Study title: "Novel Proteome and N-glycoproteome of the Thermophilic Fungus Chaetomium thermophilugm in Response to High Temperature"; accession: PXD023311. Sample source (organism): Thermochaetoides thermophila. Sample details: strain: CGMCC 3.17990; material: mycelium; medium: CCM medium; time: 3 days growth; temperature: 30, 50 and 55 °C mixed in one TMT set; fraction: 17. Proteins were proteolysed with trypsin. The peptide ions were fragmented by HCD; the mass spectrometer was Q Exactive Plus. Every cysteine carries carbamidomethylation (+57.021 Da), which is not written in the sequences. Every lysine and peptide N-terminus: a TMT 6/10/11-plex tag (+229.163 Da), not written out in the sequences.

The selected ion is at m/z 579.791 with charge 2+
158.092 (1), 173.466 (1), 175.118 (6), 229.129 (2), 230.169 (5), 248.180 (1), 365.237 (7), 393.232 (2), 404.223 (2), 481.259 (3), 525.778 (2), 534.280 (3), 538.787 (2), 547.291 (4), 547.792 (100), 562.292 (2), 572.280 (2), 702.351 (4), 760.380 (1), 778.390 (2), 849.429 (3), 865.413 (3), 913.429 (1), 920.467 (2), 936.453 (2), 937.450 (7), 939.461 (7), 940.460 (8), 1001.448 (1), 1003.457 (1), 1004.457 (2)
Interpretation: YGM(ox)GTSAAR (very likely)
Modified residues: oxidation on M3; Formula: C45[13C]4H80N13[15N]O16S; Backbone bonds with an ion: 5 of 8; Order taken from the database: G2-M3, G4-T5, S6-A7
Ions assigned:
  175.118 y1
  404.223 y4
  562.292 y6
  393.232 b1
  913.429 b7
  158.092 y1-NH3
  229.129 y2-NH3
  702.351 y8-CH4SO
  778.390 b6-CH4SO
  849.429 b7-CH4SO
  920.467 b8-CH4SO
  365.237 a1
  547.792 p-CH4SO++
  230.169 tag ion